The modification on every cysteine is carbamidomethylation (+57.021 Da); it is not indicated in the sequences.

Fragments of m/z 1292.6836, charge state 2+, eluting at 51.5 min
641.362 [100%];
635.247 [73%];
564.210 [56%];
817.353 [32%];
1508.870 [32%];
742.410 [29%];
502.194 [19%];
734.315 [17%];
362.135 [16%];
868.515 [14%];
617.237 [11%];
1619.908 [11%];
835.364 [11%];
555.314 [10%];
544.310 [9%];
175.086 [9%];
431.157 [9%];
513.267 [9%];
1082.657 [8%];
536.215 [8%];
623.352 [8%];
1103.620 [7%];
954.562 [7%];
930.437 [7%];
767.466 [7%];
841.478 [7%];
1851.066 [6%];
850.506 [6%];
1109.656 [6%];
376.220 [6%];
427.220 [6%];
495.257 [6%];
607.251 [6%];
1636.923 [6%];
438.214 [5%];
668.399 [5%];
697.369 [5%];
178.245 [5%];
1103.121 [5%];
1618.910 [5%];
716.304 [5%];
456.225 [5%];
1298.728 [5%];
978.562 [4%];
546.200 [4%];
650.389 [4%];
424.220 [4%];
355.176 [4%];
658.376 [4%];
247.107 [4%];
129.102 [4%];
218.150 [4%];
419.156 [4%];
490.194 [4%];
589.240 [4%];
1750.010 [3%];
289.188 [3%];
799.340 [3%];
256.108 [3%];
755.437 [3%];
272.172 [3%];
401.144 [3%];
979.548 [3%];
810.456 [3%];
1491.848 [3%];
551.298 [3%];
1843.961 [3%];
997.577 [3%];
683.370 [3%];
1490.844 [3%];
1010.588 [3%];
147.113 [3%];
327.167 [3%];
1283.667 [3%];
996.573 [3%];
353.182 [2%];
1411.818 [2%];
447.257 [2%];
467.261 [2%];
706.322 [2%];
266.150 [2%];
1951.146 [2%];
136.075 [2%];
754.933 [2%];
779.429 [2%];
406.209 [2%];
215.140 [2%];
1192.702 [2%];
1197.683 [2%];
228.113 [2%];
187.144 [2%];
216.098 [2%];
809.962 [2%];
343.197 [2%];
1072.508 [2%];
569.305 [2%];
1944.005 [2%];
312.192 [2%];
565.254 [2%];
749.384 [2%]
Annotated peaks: 147.11 y1 +K, 218.15 y2 +A, 289.19 y3 +A, 376.22 y4 +S, 447.26 y5 +A, 544.31 y6 +P, 641.36 y7 +P, 742.41 y8 +T, 841.48 y9 +V, 954.56 y10 +L, 1082.66 y11 +K, 1197.68 y12 +D, 1298.73 y13 +T, 1411.82 y14 +L, 1508.87 y15 +P, 754.93 y15^2, 1636.92 y16 +Q, 1750.01 y17 +I, 1851.07 y18 +T, 564.21 b4, 635.25 b5 +A, 734.32 b6 +V, 835.36 b7 +T, 1944.01 b17, 129.10 y1-H2O, 623.35 y7-H2O, 1491.85 y15-NH3, 1618.91 y16-H2O, 1619.91 y16-NH3, 809.96 y16-H2O^2, 810.46 y16-NH3^2, 546.20 b4-H2O, 617.24 b5-H2O, 716.30 b6-H2O, 817.35 b7-H2O, 930.44 b8-H2O, 536.22 a4, 607.25 a5, 706.32 a6, 187.14 internal TI-CO, 215.14 internal TI, 266.15 internal PPA, 312.19 internal PLT, 327.17 internal PASA, 343.20 internal TIQ, 353.18 internal PPAS, 424.22 internal PPASA, 427.22 internal PLTD, 495.26 internal PPASAA, 555.31 internal PLTDK, 668.40 internal PLTDKL, 136.08 imm Y, 755.44 y15^2 13C
Possible sequences: {"[Acetyl]-YGDWAVTIQPLTDKLVTPPASAAK": "90%"}
Mods: acetylation on the N-terminus | Formula: C119H186N28O36 | Precursor mass error: -2.2 ppm | Cleavages seen: 20 of 23 | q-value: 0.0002 | Order taken from the database: Y1-W4

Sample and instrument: The biological material was derived from Prevotella intermedia ATCC 25611 = DSM 20706. Digestion: trypsin. Acquired on Orbitrap Fusion Lumos.